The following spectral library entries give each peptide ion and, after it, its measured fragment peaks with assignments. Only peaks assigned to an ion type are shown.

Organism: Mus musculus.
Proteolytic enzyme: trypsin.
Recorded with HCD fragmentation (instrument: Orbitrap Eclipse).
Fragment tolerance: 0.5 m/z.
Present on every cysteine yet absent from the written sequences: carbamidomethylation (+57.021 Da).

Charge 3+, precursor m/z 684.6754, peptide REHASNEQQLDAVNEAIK
260.20 11 y2
331.25 10 y3
348.13 13 b6++
412.88 42 b7++
423.29 13 b3
477.02 68 b8++
494.33 12 b4
541.12 100 b9++
655.09 25 b11++
667.29 25 a6
679.32 12 y12++
695.35 14 b6
744.41 22 y7
745.48 12 y7 M+1
824.37 27 b7
859.43 68 y8
860.35 46 y8 M+1
952.47 24 b8
972.55 37 y9
973.58 26 y9 M+1
How sure: 99%

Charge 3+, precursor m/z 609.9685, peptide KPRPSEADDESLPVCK
307.22 35 y2
383.81 22 b7++
406.32 9 y3
441.46 21 b8++
498.76 27 b9++
503.28 100 y4
504.26 30 y4 M+1
563.41 27 b10++
616.36 14 y5
663.53 36 b12++
703.39 29 y6
704.27 15 y6 M+1
712.16 11 b13++
850.67 61 y15++
996.41 9 b9
How sure: 99%

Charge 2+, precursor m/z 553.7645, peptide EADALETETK
183.11 25 b2-H2O
201.13 18 b2
248.10 17 y2
298.07 31 b3-H2O
369.12 45 b4-H2O
478.23 40 y4
545.17 50 parent-H2O++
607.40 100 y5
720.43 63 y6
773.42 32 y7-H2O
791.53 22 y7
906.40 54 y8
907.35 29 y8 M+1
How sure: 99%

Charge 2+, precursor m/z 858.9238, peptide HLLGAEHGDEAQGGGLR
223.20 43 a2
251.18 88 b2
346.32 50 b3-H2O
364.22 27 b3
421.14 10 b4
459.36 5 y5
587.35 5 y6
621.30 22 b6
658.39 18 y7
677.22 11 y14++
730.40 11 a7
733.98 100 y15++
758.39 11 b7
787.32 20 y8
790.23 36 y16++
850.12 55 parent-H2O++
930.47 11 b9
959.53 46 y10
How sure: 99%

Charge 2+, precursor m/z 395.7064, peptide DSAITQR
185.12 40 b2-H2O
203.05 18 b2
256.14 33 b3-H2O
274.19 8 b3
303.19 12 y2
386.26 4 y3-H2O
404.24 100 y3
405.25 7 y3 M+1
499.41 6 y4-H2O
517.35 79 y4
588.36 71 y5
589.39 4 y5 M+1
How sure: 99%